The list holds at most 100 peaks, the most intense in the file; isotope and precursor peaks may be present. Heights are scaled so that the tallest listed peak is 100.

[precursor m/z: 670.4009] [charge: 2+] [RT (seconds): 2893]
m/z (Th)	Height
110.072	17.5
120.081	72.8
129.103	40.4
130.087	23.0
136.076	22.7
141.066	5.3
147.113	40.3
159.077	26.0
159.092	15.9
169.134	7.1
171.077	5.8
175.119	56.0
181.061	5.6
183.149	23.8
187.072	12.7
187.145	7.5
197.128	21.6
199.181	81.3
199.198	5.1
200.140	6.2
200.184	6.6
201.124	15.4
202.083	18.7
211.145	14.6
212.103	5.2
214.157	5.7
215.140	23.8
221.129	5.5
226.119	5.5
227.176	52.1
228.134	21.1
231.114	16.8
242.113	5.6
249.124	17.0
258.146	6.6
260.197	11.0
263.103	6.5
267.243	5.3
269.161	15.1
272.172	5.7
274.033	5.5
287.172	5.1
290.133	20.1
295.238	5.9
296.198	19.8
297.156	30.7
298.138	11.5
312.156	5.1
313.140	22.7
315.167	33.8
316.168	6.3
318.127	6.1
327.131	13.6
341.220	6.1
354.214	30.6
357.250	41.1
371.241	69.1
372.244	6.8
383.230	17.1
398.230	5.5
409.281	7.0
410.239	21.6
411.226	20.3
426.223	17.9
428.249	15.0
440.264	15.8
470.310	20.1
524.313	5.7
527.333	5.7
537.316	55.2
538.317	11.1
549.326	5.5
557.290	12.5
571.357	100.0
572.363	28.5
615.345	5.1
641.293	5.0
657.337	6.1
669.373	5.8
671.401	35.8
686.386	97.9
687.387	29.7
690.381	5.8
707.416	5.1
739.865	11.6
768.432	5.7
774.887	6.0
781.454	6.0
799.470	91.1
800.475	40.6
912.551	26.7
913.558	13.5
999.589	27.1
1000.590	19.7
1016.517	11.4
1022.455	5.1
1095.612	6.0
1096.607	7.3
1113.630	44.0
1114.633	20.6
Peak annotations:
- y1, 175.12
- y3, 371.24
- y4, 470.31
- y5, 571.36
- y6, 686.39
- y7, 799.47
- y8, 912.55
- y9, 999.59
- y10, 1113.63
- b2, 227.18
- b3, 341.22
- b4, 428.25
- y3-NH3, 354.21
- y7-H2O, 781.45
- y10-H2O, 1095.61
- y10-NH3, 1096.61
- b4-H2O, 410.24
- b4-NH3, 411.23
- b5-NH3, 524.31
- a2, 199.18
- int VP-CO, 169.13
- int VP, 197.13
- int LN-CO, 200.14
- int SL, 201.12
- int NS, 202.08
- int LN, 228.13
- int VPV, 296.20
- int LNS-H2O, 297.16
- int LNS, 315.17
- a2 iso1, 200.18
- int LNS iso1, 316.17
- y3 iso1, 372.24
- y5 iso1, 572.36
- y6 iso1, 687.39
- y7 iso1, 800.48
- y8 iso1, 913.56
- y9 iso1, 1000.59
- y10 iso1, 1114.63
Candidates, best first:
* LLNSLLDTVPVR (confidence 0.99)
Elemental formula: C60H106N16O18
Intensity explained: 56%
From protein: Phospholipid transfer protein (PLTP, P55058)
Species: Homo sapiens
Observed mass: 1338.787 Da
Order not shown by the fragments: P10-V11

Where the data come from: Sample species: Homo sapiens. Fragmentation | HCD.